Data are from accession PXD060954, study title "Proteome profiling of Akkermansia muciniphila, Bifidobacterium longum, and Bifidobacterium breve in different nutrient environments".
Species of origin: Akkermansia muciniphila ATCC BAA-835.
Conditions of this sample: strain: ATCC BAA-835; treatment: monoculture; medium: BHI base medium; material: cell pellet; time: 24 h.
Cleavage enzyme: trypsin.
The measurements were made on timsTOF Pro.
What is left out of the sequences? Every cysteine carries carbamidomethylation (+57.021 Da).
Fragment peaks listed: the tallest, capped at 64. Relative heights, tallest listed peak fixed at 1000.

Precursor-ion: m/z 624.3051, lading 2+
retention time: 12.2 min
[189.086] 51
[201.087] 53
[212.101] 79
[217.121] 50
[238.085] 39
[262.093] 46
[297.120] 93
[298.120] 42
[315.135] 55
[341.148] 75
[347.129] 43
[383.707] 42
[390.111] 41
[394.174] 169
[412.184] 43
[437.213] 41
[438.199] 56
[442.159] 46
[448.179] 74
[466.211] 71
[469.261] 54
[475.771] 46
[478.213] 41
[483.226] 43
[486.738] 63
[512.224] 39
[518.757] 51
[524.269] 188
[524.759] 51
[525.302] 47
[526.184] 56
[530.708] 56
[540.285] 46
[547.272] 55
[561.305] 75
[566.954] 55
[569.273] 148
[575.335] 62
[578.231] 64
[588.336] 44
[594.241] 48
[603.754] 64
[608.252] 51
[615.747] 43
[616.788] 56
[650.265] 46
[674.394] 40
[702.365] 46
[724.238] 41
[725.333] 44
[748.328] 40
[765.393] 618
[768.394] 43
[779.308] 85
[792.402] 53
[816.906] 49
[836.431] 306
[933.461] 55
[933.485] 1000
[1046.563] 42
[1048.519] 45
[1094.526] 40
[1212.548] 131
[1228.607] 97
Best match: EANPAPVCVYK
Match confidence: 99%
Other possibilities: none
Chemical formula: C55H86N14O17S; Theoretical neutral mass: 1246.6016 Da; Mass error: -4.8 ppm; Matched intensity: 50%; Bonds covered: 5 of 10; Protein: Ribonuclease G (Amuc_0541, B2UP09); Position in protein: 213-223; Neutral mass: 1246.596 Da
Peak identities: 201.087 b2+, 212.101 internal NP, 297.120 b3-H2O+, 315.135 b3+, 394.174 b4-H2O+, 412.184 b4+, 483.226 b5+, 524.269 y9++, 569.273 y4+, 765.393 y6+, 836.431 y7+, 933.485 y8+